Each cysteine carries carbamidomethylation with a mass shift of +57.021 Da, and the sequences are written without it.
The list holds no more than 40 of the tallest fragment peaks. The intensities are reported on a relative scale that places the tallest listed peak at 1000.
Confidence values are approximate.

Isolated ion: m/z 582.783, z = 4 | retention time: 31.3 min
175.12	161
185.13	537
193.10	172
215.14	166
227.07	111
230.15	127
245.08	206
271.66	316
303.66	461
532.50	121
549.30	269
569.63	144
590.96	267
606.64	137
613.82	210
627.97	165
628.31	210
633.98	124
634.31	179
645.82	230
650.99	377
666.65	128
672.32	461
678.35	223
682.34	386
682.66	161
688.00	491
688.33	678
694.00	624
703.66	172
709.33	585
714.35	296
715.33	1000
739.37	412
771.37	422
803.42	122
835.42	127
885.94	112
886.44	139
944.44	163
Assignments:
175.12  y1+
185.13  b2+
271.66  y4-CH4SO++
303.66  y4++
590.96  y14+++
613.82  y10-CH4SO++
633.98  y15+++
634.31  y15+++ isotope
645.82  y10++
672.32  y16+++
682.34  y11-CH4SO++
714.35  y11++
715.33  y17+++
739.37  y12-CH4SO++
771.37  y12++
803.42  y13-CH4SO++
835.42  y13++
885.94  y14++
886.44  y14++ isotope
Putative peptide: ALEDETKNHEAQIQDM[+15.9949]RQR
Match probability: 99%
Modified residues: oxidation on M16
Monoisotopic mass: 2327.0924 Da
Share of listed intensity explained: 52%
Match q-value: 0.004
From protein: Myosin-10 (Myh10, Q61879)
Residues: 1182-1200
Neutral mass: 2327.103 Da
Residues whose order the peaks leave open: A1-L2, E10-D15, M16-Q18

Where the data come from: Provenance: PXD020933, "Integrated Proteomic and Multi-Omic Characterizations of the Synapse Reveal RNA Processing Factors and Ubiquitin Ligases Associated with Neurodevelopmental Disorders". Organisms in this study: Homo sapiens and Mus musculus. The proteins had been digested by trypsin. Tandem mass spectra were obtained on Q Exactive by means of HCD fragmentation.